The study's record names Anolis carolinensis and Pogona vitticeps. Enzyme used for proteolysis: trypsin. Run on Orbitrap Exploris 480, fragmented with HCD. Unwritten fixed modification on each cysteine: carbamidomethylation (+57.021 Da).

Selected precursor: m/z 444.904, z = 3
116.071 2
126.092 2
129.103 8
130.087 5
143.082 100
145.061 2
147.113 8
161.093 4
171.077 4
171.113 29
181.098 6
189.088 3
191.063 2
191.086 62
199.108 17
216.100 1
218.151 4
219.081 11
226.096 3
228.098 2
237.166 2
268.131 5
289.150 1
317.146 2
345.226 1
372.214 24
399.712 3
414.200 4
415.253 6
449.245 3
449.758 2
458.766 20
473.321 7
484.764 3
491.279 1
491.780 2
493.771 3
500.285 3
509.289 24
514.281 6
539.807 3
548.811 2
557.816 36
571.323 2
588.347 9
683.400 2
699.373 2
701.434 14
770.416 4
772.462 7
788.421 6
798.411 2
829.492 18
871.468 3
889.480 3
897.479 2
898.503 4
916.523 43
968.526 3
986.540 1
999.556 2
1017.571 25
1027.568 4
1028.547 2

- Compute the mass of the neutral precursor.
  Neutral mass = 3 × (m/z − 1.00728) = 1331.690 Da.

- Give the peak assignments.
  147.113: y_1 | 218.151: y_2 | 473.321: y_4 | 237.166: y_4^2+ | 588.347: y_5 | 701.434: y_6 | 829.492: y_8 | 415.253: y_8^2+ | 916.523: y_9 | 458.766: y_9^2+ | 1017.571: y_10 | 509.289: y_10^2+ | 557.816: y_11^2+ | 372.214: y_11^3+ | 219.081: b_2 | 129.103: y_1-18 | 130.087: y_1-17 | 571.323: y_5-17 | 449.758: y_9-18^2+ | 999.556: y_10-18 | 500.285: y_10-18^2+ | 548.811: y_11-18^2+ | 191.086: a_2 | 145.061: internal SG | 161.093: internal TS-28 | 171.077: internal TS-18 | 171.113: internal VA | 181.098: internal PT-18 | 189.088: internal TS | 199.108: internal PT | 216.100: internal SGA | 317.146: internal TSGA | 414.200: internal PTSGA

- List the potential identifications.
  SMPTSGAIDRVAK
How sure: 99%